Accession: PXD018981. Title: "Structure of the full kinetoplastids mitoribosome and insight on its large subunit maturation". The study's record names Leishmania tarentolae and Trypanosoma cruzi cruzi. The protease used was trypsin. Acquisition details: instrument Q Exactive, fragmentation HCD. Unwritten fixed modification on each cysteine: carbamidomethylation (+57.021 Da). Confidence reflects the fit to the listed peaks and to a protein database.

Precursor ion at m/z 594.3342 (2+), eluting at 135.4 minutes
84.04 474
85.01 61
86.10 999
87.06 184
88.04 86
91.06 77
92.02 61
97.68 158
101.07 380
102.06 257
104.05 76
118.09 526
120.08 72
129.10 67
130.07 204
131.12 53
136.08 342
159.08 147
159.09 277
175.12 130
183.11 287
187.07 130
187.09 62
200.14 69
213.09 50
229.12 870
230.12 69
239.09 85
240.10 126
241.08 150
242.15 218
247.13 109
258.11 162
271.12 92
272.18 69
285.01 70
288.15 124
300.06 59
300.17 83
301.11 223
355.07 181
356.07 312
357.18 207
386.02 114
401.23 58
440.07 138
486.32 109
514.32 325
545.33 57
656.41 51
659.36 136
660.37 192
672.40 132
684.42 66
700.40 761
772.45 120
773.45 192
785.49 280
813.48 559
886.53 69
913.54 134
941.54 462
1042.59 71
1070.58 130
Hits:
  MRILWLQEV | near certain
Monoisotopic mass: 1186.6533 Da
Precursor error: +0.5 ppm
Intensity explained: 64%
Taxon: Leishmania tarentolae
Order not shown by the fragments: M1-R2
Identified fragments: 118.09 = y1+ +V, 247.13 = y2+ +E, 288.15 = b2+ +MR, 401.23 = b3+ +I, 514.32 = b4+ +L, 700.40 = b5+ +W, 813.48 = b6+ +L, 941.54 = b7+ +Q, 1070.58 = b8+ +E, 229.12 = y2-H2O+, 357.18 = y3-H2O+, 271.12 = b2-NH3+, 486.32 = a4+, 672.40 = a5+, 785.49 = a6+, 913.54 = a7+, 1042.59 = a8+, 240.10 = internal QE-H2O, 242.15 = internal LQ, 258.11 = internal QE, 272.18 = internal LW-CO, 300.17 = internal LW, 84.04 = immonium E-H2O, 86.10 = immonium L/I, 101.07 = immonium Q, 102.06 = immonium E, 104.05 = immonium M, 159.09 = immonium W